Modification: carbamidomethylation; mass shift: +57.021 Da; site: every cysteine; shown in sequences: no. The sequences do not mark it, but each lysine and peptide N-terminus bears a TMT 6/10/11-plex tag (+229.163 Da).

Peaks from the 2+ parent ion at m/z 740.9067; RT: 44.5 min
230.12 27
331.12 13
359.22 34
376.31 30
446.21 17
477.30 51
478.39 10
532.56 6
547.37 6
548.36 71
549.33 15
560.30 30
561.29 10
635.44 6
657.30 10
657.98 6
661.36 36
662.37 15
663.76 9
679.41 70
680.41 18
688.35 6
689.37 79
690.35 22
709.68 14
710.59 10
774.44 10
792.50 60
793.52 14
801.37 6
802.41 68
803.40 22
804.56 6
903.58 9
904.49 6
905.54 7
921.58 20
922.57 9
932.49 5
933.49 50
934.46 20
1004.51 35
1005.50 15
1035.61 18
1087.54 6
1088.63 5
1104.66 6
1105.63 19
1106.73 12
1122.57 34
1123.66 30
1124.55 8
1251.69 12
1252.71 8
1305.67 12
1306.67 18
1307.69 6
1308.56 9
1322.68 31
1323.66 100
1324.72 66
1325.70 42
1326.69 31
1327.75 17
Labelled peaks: 376.31 = y1 +K, 477.30 = y2 +T, 548.36 = y3 +A, 679.41 = y4 +M, 792.50 = y5 +L, 921.58 = y6 +E, 1035.61 = y7 +N, 1122.57 = y8 +S, 359.22 = b1 +E, 446.21 = b2 +S, 560.30 = b3 +N, 689.37 = b4 +E, 802.41 = b5 +L, 933.49 = b6 +M, 1004.51 = b7 +A, 903.58 = y6-H2O, 1104.66 = y8-H2O, 1087.54 = b8-H2O, 905.54 = a6, 331.12 = a1 or y4-H2O^2, 774.44 = y5-H2O or a5, 1105.63 = b8 or y8-NH3, 478.39 = y2 M+1, 549.33 = y3 M+1, 561.29 = b3 M+1, 680.41 = y4 M+1, 690.35 = b4 M+1, 793.52 = y5 M+1, 803.40 = b5 M+1, 922.57 = y6 M+1, 934.46 = b6 M+1, 1005.50 = b7 M+1, 1123.66 = y8 M+1
What it could be: {"ESNELMATK": 0.99}
PTMs: only the fixed ones
Monoisotopic mass: 1479.8009 Da
Precursor mass error: -1.4 ppm
Share of listed intensity explained: 62%
Backbone bonds with an ion: 8 of 8
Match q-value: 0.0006
Protein match: Triosephosphate isomerase (PCAL00307_LOCUS16096, A0A6S8WJ51)
Residues: 131-139
Precursor neutral mass: 1479.799 Da

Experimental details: Species sampled: Pelagomonas calceolata. Conditions of this sample: strain: CCMP1756; material: cells; medium: Aquil synthetic seawater; mixed conditions: iron replete, deplete and resupply at high and low light, day and night, plus pooled reference; fraction: 4. Digestion: trypsin. Recorded with CID fragmentation (instrument: LTQ Orbitrap Velos). The fragment scans are low resolution (about ±0.5 m/z).